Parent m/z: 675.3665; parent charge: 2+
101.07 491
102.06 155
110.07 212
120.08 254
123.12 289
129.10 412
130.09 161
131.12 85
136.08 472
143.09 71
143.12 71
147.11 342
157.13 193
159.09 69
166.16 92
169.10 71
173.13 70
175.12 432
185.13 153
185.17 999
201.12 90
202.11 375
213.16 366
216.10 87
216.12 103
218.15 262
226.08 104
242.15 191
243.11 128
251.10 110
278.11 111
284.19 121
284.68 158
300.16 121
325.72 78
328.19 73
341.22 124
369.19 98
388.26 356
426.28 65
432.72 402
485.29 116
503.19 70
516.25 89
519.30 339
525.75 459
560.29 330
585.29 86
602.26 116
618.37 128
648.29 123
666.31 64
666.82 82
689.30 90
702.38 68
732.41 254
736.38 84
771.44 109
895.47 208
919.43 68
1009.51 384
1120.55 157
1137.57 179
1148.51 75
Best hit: VLQNYNVMGLAK (high, 99%)
Molecular formula: C60H100N16O17S | Mass error: +0.8 ppm | Observed mass: 1348.718 Da
Peak assignments: imm. Q = 101.07, y1-H2O = 129.10, y1-NH3 = 130.09, imm. Y = 136.08, y1 = 147.11, a2 = 185.17, y2-NH3 = 201.12, b2 = 213.16, y2 = 218.15, int(GLA) = 242.15, b3 = 341.22, y4 = 388.26, y5 = 519.30, y6 = 618.37, y7 = 732.41, y8 = 895.47, y9 = 1009.51, y10-NH3 = 1120.55, y10 = 1137.57

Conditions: Digest: trypsin. Instrument and fragmentation method: Q Exactive HF-X, HCD.